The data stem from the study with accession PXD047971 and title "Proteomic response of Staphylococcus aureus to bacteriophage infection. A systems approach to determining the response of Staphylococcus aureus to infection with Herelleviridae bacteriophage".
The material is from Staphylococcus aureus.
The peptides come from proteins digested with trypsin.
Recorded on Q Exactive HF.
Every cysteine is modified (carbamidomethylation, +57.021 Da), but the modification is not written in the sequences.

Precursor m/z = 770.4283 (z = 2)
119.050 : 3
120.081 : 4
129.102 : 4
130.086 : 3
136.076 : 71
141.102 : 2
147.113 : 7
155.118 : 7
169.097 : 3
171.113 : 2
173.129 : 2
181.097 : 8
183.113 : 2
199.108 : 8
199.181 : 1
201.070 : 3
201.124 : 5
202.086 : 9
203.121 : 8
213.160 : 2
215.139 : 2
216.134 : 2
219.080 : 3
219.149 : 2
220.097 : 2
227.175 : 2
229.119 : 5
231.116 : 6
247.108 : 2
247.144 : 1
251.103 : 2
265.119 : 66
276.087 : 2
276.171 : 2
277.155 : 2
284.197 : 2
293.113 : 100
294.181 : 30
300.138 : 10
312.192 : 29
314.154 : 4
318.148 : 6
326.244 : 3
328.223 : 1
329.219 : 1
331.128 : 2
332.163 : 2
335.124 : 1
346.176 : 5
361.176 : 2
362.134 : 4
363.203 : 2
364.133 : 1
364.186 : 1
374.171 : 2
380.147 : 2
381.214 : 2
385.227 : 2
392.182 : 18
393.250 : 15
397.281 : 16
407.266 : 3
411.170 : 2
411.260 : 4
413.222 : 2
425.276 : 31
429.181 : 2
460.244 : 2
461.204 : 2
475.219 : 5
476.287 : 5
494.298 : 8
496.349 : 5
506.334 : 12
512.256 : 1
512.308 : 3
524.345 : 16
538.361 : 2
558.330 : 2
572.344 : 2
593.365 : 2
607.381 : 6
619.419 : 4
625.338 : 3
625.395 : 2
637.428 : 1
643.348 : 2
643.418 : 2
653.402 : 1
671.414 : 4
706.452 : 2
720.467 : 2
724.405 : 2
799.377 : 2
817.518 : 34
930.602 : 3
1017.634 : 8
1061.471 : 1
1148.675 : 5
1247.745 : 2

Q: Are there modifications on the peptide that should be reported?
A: Modifications to report: none.

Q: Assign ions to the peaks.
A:
147.113	y1+
294.181	y2+
393.250	y3+
506.334	y4+
619.419	y5+
720.467	y6+
817.518	y7+
930.602	y8+
1017.634	y9+
1148.675	y10+
1247.745	y11+
293.113	b2+
392.182	b3+
129.102	y1-H2O+
130.086	y1-NH3+
276.171	y2-H2O+
277.155	y2-NH3+
374.171	b3-H2O+
265.119	a2+
364.186	a3+
171.113	internal PT-CO
173.129	internal SI-CO
181.097	internal PT-H2O
183.113	internal SI-H2O
199.108	internal PT
199.181	internal LI-CO
201.070	internal MS-H2O
201.124	internal SI
203.121	internal VM-CO
213.160	internal IV
215.139	internal TL
219.080	internal MS
219.149	internal VF-CO
227.175	internal LI
229.119	internal EV
231.116	internal VM
247.144	internal VF
300.138	internal VMS-H2O
312.192	internal IPT
314.154	internal MSI-H2O
318.148	internal VMS
326.244	internal LIV
328.223	internal TLI
332.163	internal MSI
425.276	internal IPTL
524.345	internal PTLIV
671.414	internal PTLIVF
120.081	Imm-F
136.076	Imm-Y

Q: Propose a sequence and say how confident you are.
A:
#1 YEVMSIPTLIVFK, 99%

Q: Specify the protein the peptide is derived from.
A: Thioredoxin (trxA, P0A0K6), residues 67 to 79 (not unique: other genes encoding it, 1).

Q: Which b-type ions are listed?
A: b2 and b3.

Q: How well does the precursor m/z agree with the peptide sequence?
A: theoretical_mz=770.4282; error=+0.1 ppm.